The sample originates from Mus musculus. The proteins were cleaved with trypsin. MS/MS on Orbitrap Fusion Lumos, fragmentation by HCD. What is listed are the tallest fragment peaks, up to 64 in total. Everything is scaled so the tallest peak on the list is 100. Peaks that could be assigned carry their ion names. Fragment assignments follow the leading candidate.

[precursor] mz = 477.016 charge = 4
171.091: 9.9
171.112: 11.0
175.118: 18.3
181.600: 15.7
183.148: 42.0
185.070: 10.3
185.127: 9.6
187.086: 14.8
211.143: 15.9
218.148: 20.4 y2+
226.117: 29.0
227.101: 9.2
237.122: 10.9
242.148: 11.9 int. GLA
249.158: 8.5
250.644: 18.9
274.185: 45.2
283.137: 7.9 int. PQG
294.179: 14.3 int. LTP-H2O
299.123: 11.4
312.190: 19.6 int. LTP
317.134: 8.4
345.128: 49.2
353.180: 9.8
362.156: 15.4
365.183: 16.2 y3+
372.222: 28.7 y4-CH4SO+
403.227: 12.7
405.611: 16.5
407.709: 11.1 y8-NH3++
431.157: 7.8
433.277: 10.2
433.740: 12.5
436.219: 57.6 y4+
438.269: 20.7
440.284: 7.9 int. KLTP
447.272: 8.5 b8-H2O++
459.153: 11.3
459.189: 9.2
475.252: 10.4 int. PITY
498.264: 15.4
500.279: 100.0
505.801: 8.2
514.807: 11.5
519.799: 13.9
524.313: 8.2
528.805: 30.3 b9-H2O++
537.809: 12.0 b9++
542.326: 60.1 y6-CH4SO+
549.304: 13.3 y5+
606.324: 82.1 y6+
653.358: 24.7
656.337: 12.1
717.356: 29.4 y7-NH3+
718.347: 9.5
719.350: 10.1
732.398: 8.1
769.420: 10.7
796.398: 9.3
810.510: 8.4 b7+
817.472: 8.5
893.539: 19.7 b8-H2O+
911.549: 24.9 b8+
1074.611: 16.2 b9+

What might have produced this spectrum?
EKKLTPITYPQGLAM(ox)AK [99%]